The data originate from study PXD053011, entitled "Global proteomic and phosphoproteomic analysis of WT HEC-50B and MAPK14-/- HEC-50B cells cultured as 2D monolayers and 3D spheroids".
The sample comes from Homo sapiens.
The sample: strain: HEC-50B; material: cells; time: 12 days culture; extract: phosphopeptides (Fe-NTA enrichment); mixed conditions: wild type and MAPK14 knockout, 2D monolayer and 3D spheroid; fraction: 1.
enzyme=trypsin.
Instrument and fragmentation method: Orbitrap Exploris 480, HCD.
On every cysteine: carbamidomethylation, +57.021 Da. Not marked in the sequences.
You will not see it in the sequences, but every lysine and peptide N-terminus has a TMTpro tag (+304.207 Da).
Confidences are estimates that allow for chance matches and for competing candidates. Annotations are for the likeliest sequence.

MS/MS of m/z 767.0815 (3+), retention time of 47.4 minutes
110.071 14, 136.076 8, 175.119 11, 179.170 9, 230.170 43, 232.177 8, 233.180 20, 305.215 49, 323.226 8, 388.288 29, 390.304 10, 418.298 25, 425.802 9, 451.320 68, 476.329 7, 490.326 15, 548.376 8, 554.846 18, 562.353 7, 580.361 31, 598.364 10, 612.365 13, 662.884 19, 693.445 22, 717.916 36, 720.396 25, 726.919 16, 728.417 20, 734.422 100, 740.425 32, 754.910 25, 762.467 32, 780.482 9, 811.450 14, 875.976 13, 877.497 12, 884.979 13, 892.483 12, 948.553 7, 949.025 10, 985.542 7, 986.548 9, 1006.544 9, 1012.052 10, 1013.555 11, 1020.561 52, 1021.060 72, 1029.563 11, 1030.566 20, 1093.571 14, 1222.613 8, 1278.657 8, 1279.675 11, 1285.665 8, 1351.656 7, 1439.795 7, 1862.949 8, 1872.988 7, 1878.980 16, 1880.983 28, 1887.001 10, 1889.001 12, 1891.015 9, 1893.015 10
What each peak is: 451.320 (y1 +K) | 580.361 (y2 +E) | 693.445 (y3 +L) | 418.298 (b1 +I) | 425.802 (b2++ +K) | 490.326 (b3++ +E) | 554.846 (b4++ +E) | 598.364 (b5++ +S) | 662.884 (b6++ +E) | 1439.795 (b7 +D) | 720.396 (b7++) | 562.353 (y2-H2O) | 762.467 (y4-H3PO4) | 877.497 (y5-H3PO4) | 1006.544 (y6-H3PO4) | 1093.571 (y7-H3PO4) | 1222.613 (y8-H3PO4) | 1351.656 (y9-H3PO4) | 892.483 (y10-H3PO4++) | 754.910 (b8-H3PO4++) | 811.450 (b9-H3PO4++) | 875.976 (b10-H3PO4++) | 390.304 (a1) | 734.422 (parent-H3PO4+++) | 305.215 (whole tag)
Ranked matches:
1) IKEESEDS(ph)LEK 0.99
Precursor mass error: +2.1 ppm
Cleavages seen: 10 of 10
Observed mass: 2298.223 Da